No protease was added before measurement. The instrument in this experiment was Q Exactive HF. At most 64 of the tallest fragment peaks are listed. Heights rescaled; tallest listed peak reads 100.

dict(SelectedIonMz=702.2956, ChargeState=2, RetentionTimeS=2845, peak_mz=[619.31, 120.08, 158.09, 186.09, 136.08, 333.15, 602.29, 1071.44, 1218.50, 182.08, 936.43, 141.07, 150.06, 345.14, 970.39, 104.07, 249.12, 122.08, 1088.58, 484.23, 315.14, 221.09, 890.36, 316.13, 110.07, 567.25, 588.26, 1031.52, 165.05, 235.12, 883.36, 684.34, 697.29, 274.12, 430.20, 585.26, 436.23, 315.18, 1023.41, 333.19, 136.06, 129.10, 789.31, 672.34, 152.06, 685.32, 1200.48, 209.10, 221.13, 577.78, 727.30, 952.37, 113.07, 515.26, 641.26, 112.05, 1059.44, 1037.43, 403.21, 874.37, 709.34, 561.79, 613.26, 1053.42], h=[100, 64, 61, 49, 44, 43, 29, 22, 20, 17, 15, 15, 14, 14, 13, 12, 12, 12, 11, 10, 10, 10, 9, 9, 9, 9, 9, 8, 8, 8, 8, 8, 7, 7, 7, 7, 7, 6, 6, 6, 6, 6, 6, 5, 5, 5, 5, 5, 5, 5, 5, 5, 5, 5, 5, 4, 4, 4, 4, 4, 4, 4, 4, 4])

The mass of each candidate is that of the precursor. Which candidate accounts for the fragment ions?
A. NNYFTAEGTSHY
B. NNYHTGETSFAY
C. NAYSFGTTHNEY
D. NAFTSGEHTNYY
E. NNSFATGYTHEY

Answer: D, NAFTSGEHTNYY. Ion types: b and y; matched: 2 for A, 2 for B, 3 for C, 10 for D and 3 for E.

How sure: high, 99%
Peaks accounted for: 120.08 is immonium F, 158.09 is a2, 186.09 is b2, 136.08 is immonium Y, 333.15 is b3, 1071.44 is y9, 1218.50 is y10, 182.08 is y1, 345.14 is y2, 970.39 is y8, 249.12 is int FT, 315.14 is b3-H2O, 316.13 is b3-NH3, 110.07 is immonium H, 883.36 is y7, 697.29 is y5, 221.13 is int FT-CO, 952.37 is y8-H2O, 1059.44 is b10, 1053.42 is y9-H2O